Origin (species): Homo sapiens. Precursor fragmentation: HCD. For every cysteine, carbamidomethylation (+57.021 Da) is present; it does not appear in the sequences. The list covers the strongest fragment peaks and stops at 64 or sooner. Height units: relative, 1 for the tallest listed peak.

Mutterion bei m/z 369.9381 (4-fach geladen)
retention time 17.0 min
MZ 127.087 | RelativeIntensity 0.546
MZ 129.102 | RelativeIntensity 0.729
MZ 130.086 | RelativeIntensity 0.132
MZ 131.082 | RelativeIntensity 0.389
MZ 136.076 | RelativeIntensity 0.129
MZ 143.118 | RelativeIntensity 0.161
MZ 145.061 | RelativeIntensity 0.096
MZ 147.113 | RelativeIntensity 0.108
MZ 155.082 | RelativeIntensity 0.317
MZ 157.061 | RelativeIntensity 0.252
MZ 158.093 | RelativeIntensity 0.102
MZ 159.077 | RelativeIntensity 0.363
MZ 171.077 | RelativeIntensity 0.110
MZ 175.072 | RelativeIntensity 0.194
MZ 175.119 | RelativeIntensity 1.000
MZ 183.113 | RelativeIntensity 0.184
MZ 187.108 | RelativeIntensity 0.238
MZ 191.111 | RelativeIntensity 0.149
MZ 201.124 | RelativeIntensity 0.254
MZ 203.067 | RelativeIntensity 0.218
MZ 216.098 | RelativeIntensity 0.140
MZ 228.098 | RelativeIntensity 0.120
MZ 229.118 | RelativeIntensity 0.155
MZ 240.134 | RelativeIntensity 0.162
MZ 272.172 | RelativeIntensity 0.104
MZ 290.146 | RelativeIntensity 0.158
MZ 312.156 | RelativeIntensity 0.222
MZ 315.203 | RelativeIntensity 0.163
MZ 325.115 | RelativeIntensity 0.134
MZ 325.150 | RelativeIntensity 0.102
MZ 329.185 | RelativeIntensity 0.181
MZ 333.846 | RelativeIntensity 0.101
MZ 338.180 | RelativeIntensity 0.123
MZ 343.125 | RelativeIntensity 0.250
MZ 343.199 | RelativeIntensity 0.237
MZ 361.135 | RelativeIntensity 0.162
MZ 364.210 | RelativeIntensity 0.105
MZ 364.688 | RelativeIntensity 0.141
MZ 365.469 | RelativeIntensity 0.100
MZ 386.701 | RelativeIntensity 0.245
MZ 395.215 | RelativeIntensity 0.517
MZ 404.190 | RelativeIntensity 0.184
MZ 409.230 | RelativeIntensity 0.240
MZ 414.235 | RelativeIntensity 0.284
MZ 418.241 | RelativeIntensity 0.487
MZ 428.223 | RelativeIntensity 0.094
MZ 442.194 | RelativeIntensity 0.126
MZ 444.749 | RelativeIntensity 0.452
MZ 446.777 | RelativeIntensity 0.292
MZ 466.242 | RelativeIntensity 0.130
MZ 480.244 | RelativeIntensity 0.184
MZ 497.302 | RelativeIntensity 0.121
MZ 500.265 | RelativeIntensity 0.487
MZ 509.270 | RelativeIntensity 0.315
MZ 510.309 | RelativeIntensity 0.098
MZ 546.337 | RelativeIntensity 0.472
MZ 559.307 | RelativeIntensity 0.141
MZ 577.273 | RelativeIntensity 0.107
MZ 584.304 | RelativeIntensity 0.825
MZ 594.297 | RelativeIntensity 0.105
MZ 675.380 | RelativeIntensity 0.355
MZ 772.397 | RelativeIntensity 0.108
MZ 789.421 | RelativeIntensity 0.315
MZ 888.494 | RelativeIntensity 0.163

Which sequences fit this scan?
GTSDVEVNEKKDR 99%

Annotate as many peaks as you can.
  175.119 y1
  290.146 y2
  418.241 y3
  546.337 y4
  675.380 y5
  789.421 y6
  395.215 y6++
  888.494 y7
  444.749 y7++
  509.270 y8++
  159.077 b2
  361.135 b4
  594.297 b11++
  158.093 y1-NH3
  329.185 y5-H2O++
  772.397 y6-NH3
  386.701 y6-NH3++
  500.265 y8-H2O++
  228.098 b3-H2O
  343.125 b4-H2O
  442.194 b5-H2O
  131.082 a2
  175.072 int. SD-CO
  201.124 int. VE-CO
  203.067 int. SD
  229.118 int. VE

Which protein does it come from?
60 kDa heat shock protein, mitochondrial (HSPD1, P10809), residues 408 to 420.

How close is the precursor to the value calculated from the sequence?
Theory gives m/z 369.9377; the error is then +1.1 ppm.